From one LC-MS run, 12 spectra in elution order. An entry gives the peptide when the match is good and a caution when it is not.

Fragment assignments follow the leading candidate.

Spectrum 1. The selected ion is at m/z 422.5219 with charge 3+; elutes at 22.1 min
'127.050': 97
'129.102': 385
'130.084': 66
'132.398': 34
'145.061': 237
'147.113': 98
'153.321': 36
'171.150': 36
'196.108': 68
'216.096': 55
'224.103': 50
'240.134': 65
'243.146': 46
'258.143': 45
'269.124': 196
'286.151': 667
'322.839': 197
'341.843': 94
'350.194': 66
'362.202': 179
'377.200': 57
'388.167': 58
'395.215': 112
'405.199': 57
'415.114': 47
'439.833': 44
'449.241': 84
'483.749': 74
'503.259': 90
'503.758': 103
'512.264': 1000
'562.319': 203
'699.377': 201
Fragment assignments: 147.113 (y1 +K), 362.202 (y3 +SQ), 562.319 (y5 +SL), 699.377 (y6 +H), 350.194 (y6²⁺), 449.241 (y8²⁺ +PT), 145.061 (b2 +GS), 129.102 (y1-H2O), 130.084 (y1-NH3), 258.143 (y2-NH3), 483.749 (y9-H3PO4²⁺), 512.264 (y10-H3PO4²⁺), 127.050 (b2-H2O), 216.096 (internal-SQ)
Putative IDs:
1. GSGS[Phospho]PTHSLSQK: 0.99

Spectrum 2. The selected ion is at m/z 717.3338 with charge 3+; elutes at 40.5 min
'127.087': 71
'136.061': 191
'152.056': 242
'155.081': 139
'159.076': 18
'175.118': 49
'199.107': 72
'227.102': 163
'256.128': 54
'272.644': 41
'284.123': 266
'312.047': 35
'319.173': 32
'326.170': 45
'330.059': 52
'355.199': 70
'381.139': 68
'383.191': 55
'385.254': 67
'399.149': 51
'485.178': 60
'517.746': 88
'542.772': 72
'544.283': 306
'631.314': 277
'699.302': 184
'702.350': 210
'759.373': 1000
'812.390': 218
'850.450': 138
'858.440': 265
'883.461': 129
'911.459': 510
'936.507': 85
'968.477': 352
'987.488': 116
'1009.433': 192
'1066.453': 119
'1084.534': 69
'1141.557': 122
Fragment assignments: 175.118 (y1 +R), 319.173 (y3 +SG), 544.283 (y5 +PQ), 272.644 (y5²⁺), 631.314 (y6 +S), 702.350 (y7 +A), 759.373 (y8 +G), 858.440 (y9 +V), 987.488 (y10 +E), 1084.534 (y11 +P), 542.772 (y11²⁺), 1141.557 (y12 +G), 1009.433 (b9), 1066.453 (b10 +G), 699.302 (b7-H3PO4), 812.390 (b8-H3PO4), 911.459 (b9-H3PO4), 968.477 (b10-H3PO4), 127.087 (internal-GP-CO), 155.081 (internal-GP), 159.076 (internal-AS), 199.107 (internal-PE-CO), 227.102 (internal-PE), 256.128 (internal-ASP), 284.123 (internal-GPE), 326.170 (internal-PEV), 383.191 (internal-VGPE)
Putative IDs:
1. S[Phospho]AASREDLVGPEVGASPQSGR: 0.50
2. SAAS[Phospho]REDLVGPEVGASPQSGR: 0.50
Positional isomers that this scan does not fully resolve.

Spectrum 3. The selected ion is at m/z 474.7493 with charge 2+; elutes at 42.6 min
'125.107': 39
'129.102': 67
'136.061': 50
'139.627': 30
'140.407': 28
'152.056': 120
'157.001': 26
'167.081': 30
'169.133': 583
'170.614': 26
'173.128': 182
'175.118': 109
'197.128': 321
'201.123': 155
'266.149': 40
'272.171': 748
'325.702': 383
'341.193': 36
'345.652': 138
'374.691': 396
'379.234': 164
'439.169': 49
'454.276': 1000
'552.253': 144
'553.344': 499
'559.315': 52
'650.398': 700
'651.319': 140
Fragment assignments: 175.118 (y1 +R), 272.171 (y2 +P), 439.169 (y3 +S[Phospho]), 552.253 (y4 +I), 651.319 (y5 +V), 374.691 (y6²⁺ +P), 201.123 (b2 +LS), 341.193 (y3-H3PO4), 454.276 (y4-H3PO4), 553.344 (y5-H3PO4), 650.398 (y6-H3PO4), 325.702 (y6-H3PO4²⁺), 379.234 (b4-H2O), 173.128 (a2), 169.133 (internal-PV-CO), 197.128 (internal-PV)
Putative IDs:
1. LSPVIS[Phospho]PR: 0.99

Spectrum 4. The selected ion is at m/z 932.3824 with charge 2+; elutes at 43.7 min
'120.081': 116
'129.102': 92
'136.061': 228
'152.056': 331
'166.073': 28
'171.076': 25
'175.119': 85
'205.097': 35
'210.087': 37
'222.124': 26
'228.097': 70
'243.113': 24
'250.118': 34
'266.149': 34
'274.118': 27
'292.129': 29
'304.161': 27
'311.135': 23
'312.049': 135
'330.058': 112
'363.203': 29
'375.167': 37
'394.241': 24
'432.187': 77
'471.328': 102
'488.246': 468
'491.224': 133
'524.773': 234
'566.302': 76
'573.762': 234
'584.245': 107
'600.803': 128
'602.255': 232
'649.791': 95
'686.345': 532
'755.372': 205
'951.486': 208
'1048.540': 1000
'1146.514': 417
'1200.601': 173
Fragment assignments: 175.119 (y1 +R), 304.161 (y2 +E), 488.246 (y4 +PS), 686.345 (y6 +PT), 1146.514 (y10), 573.762 (y10²⁺), 205.097 (b2 +FG), 292.129 (b3 +S), 755.372 (y7-H3PO4), 951.486 (y9-H3PO4), 1048.540 (y10-H3PO4), 524.773 (y10-H3PO4²⁺), 274.118 (b3-H2O), 375.167 (b4-H3PO4), 432.187 (b5-H3PO4), 120.081 (imm(F))
Putative IDs:
1. FGST[Phospho]GSTPPVS[Phospho]PTPSER: 0.65
2. FGSTGS[Phospho]TPPVS[Phospho]PTPSER: 0.15
3. FGS[Phospho]TGSTPPVS[Phospho]PTPSER: 0.10
4. FGSTGST[Phospho]PPVS[Phospho]PTPSER: 0.05
Positional isomers that this scan does not fully resolve.

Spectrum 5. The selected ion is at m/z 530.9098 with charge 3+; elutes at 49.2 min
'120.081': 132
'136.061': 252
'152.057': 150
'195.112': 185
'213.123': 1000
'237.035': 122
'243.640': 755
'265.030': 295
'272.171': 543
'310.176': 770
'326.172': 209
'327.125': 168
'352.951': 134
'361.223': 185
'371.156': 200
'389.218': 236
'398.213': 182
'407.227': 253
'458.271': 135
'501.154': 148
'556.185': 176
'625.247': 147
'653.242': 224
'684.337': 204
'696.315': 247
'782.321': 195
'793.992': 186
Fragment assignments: 272.171 (y2 +PR), 782.321 (y7), 371.156 (b4), 696.315 (b7 +PID), 684.337 (y7-H3PO4)
Putative IDs:
1. SPADPIDLGGQTS[Phospho]PR: 0.85

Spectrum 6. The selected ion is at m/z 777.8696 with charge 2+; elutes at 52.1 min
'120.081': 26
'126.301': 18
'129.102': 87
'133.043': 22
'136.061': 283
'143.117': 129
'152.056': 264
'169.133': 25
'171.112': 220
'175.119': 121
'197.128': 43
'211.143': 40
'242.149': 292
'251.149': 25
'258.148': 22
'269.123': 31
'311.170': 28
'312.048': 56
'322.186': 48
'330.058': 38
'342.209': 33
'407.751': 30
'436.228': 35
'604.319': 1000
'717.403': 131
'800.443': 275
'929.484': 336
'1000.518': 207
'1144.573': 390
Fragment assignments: 175.119 (y1 +R), 322.186 (y2 +F), 436.228 (y3 +N), 604.319 (y5 +PA), 717.403 (y6 +L), 171.112 (b2 +GL), 242.149 (b3 +A), 800.443 (y7-H3PO4), 929.484 (y8-H3PO4), 1000.518 (y9-H3PO4), 1144.573 (y11-H3PO4), 143.117 (a2), 211.143 (internal-LP), 120.081 (imm(F))
Putative IDs:
1. GLAAGSAET[Phospho]LPANFR: 0.99

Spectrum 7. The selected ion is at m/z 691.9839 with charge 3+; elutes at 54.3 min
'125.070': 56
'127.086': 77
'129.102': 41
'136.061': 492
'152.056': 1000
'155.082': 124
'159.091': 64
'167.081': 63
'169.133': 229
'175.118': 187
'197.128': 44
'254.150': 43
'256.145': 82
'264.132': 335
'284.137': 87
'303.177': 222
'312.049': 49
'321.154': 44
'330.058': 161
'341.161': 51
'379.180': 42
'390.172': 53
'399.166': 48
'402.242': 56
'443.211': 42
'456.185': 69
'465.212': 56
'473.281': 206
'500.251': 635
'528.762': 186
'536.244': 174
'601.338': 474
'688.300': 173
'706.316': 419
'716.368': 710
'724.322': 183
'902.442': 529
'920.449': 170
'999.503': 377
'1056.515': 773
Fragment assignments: 175.118 (y1 +R), 303.177 (y2 +Q), 402.242 (y3 +V), 473.281 (y4 +A), 601.338 (y5 +Q), 716.368 (y6 +D), 902.442 (y7 +W), 999.503 (y8 +P), 500.251 (y8²⁺), 1056.515 (y9 +G), 528.762 (y9²⁺), 443.211 (y7-NH3²⁺), 167.081 (b2-H3PO4), 264.132 (b3-H3PO4), 321.154 (b4-H3PO4), 465.212 (b6-H3PO4), 536.244 (b7-H3PO4), 724.322 (b9-H3PO4), 920.449 (b11-H3PO4), 127.086 (internal-PG-CO), 155.082 (internal-PG), 169.133 (internal-PV-CO), 197.128 (internal-PV), 254.150 (internal-PVG), 256.145 (internal-PW-CO), 284.137 (internal-PW), 341.161 (internal-GPW), 399.166 (internal-PWD), 456.185 (internal-GPWD), 159.091 (imm(W))
Putative IDs:
1. S[Phospho]PPGSGASTPVGPWDQAVQR: 0.95

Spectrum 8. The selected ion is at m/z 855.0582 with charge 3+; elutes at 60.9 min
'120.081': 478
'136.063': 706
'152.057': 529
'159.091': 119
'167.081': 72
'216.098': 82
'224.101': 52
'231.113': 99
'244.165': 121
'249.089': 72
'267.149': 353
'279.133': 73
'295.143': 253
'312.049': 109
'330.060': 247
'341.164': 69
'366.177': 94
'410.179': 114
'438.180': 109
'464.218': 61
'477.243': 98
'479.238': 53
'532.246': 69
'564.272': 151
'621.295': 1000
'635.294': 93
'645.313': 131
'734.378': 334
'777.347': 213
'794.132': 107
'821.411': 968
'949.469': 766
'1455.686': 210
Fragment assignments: 477.243 (y4), 564.272 (y5 +S), 621.295 (y6 +G), 734.378 (y7 +L), 821.411 (y8 +S), 949.469 (y9 +Q), 645.313 (y12²⁺ +PGW), 777.347 (y14²⁺ +PS[Phospho]), 295.143 (b2 +FF), 366.177 (b3 +A), 1455.686 (y14-H3PO4), 267.149 (a2), 216.098 (internal-QS), 120.081 (imm(F)), 159.091 (imm(W))
Putative IDs:
1. FFAQSQSLTPS[Phospho]PGWQSLGSSQSR: 0.85

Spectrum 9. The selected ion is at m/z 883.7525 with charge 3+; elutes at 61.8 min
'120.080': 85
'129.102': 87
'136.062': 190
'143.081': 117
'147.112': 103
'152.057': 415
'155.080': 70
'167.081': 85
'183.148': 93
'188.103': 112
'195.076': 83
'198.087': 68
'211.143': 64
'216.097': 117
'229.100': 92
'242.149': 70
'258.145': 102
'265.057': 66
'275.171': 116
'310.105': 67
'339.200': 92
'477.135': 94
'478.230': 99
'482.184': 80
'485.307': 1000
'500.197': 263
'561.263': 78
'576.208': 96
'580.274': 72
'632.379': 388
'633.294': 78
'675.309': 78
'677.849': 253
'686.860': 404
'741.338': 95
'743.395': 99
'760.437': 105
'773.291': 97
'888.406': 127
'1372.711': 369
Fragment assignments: 147.112 (y1 +K), 275.171 (y2 +Q), 485.307 (y4 +PI), 632.379 (y5 +F), 760.437 (y6 +Q), 1372.711 (y12), 686.860 (y12²⁺), 216.097 (b2 +NT), 129.102 (y1-H2O), 258.145 (y2-NH3), 677.849 (y12-H2O²⁺), 198.087 (b2-H2O), 773.291 (b7-H2O), 188.103 (a2), 155.080 (internal-PG), 183.148 (internal-PI-CO), 211.143 (internal-PI), 242.149 (internal-IQ), 265.057 (internal-PS[Phospho]), 339.200 (internal-PIQ), 477.135 (internal-PS[Phospho]PD), 500.197 (internal-PGTED), 576.208 (internal-PS[Phospho]PDV), 120.080 (imm(F))
Putative IDs:
1. NTPS[Phospho]PDVTLGTNPGTEDIQFPIQK: 0.75
2. NTPSPDVT[Phospho]LGTNPGTEDIQFPIQK: 0.05
3. NT[Phospho]PSPDVTLGTNPGTEDIQFPIQK: 0.05
Positional isomers that this scan does not fully resolve.

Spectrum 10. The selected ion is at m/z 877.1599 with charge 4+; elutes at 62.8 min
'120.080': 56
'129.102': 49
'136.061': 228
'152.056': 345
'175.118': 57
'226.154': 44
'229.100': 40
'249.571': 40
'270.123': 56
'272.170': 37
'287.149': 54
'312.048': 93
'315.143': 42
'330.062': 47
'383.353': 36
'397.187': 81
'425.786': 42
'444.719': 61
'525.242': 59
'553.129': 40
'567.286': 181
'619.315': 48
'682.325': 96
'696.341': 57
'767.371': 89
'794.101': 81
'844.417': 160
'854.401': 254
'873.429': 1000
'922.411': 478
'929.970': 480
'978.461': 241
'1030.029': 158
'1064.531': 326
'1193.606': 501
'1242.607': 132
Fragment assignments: 175.118 (y1 +R), 567.286 (y5), 696.341 (y6 +E), 767.371 (y7 +A), 854.401 (y8 +S), 1064.531 (y10 +PL), 922.411 (y18²⁺), 1242.607 (y24²⁺), 315.143 (b2 +QW), 873.429 (y18-H3PO4²⁺), 929.970 (y19-H3PO4²⁺), 1030.029 (y21-H3PO4²⁺), 1193.606 (y24-H3PO4²⁺), 397.187 (b3-NH3), 525.242 (b4-H2O), 287.149 (a2), 226.154 (internal-PK), 229.100 (internal-PM), 120.080 (imm(F))
Putative IDs:
1. QWVESS[Phospho]PKPMVSLLGSGRPTGS[Phospho]PLSAEFSGTR: 0.55
2. QWVES[Phospho]SPKPMVSLLGSGRPTGS[Phospho]PLSAEFSGTR: 0.15
3. QWVESS[Phospho]PKPMVSLLGS[Phospho]GRPTGSPLSAEFSGTR: 0.05
4. QWVESS[Phospho]PKPMVSLLGSGRPT[Phospho]GSPLSAEFSGTR: 0.05
Positional isomers that this scan does not fully resolve.

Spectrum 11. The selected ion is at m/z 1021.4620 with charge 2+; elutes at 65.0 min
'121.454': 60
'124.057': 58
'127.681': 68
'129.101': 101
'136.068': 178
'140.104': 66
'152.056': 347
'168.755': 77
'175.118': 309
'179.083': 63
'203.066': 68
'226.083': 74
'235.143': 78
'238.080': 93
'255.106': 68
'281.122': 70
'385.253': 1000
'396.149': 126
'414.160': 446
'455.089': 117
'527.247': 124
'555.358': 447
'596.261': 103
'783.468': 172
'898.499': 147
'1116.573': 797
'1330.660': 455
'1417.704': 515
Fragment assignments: 175.118 (y1 +R), 385.253 (y3 +PL), 555.358 (y5 +GI), 783.468 (y7 +EV), 898.499 (y8 +D), 1116.573 (y10 +SM), 1330.660 (y12 +DV), 1417.704 (y13 +S), 414.160 (b4-H3PO4), 527.247 (b5-H3PO4), 203.066 (internal-SD)
Putative IDs:
1. S[Phospho]TQDLSDVSMDEVGIPLR: 0.65
2. ST[Phospho]QDLSDVSMDEVGIPLR: 0.35
Positional isomers that this scan does not fully resolve.

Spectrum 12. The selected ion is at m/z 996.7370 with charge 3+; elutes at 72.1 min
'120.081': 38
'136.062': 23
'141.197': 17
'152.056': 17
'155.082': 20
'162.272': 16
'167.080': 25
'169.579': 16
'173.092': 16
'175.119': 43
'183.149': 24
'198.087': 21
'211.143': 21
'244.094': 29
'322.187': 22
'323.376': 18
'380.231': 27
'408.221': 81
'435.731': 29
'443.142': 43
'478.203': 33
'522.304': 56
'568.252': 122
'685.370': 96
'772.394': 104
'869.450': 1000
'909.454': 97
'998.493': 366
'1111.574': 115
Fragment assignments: 175.119 (y1 +R), 322.187 (y2 +F), 522.304 (y4 +SL), 685.370 (y5 +Y), 772.394 (y6 +S), 869.450 (y7 +P), 998.493 (y8 +E), 1111.574 (y9 +I), 198.087 (b3-H3PO4), 408.221 (b5-H3PO4), 568.252 (b6-H3PO4), 183.149 (internal-PL-CO), 211.143 (internal-PL), 244.094 (internal-QD), 120.081 (imm(F))
Putative IDs:
1. AGS[Phospho]PLC[Carbamidomethyl]NSNLQDS[Phospho]EEDIEPSYSLFR: 0.50
2. AGS[Phospho]PLC[Carbamidomethyl]NS[Phospho]NLQDSEEDIEPSYSLFR: 0.35
Positional isomers that this scan does not fully resolve.

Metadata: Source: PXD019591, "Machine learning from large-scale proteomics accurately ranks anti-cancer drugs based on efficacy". Organism: Homo sapiens. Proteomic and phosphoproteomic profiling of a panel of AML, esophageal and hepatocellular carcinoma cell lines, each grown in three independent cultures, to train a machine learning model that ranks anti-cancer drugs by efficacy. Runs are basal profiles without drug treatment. The digesting enzyme was trypsin. Note that the instrument was Q Exactive Plus.